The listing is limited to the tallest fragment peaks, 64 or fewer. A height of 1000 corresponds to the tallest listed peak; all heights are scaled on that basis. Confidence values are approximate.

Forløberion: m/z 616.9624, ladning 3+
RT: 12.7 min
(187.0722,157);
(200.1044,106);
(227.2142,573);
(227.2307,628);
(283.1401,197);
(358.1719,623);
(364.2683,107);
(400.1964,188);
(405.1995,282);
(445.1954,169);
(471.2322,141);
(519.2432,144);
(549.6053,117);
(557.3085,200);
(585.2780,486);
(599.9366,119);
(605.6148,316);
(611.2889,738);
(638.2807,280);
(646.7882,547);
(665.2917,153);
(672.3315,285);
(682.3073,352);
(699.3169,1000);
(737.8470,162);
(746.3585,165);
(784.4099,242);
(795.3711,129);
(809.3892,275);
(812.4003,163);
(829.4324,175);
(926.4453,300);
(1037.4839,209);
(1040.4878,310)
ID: RNEANNINNHDAKPGQG (99%)
PTMs: none; Molecular formula: C73H117N29O28; Mass error: +1.7 ppm; Bonds covered: 11 of 16; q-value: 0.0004; Source protein: Eukaryotic translation initiation factor 4E-binding protein 2 (eif4ebp2, Q6NYL2); Residues: 88-104; Protein's organism: Danio rerio; Measured neutral mass: 1847.865 Da; Peptide ends: one end was not made by the enzyme; Residues whose order the peaks leave open: R1-E3, P14-G17
Explained peaks:
mz,ion
699.3169,b6
611.2889,p-NH3 3+
358.1719,y4
646.7882,b11 2+
585.2780,b5
682.3073,b12 2+
1040.4878,b9
926.4453,b8
672.3315,y7
405.1995,y8 2+
638.2807,b11-NH3 2+
809.3892,y8
784.4099,a7
1037.4839,y10
557.3085,y6
283.1401,internal-PGQ
400.1964,b3
746.3585,b13 2+
812.4003,b7
737.8470,b13-NH3 2+
187.0722,y2-NH3
519.2432,y10 2+
471.2322,b4
795.3711,b7-NH3

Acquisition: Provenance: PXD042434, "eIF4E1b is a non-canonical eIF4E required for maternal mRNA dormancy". The sample under study is from Danio rerio. Digestion: trypsin. Peptides were fragmented with HCD.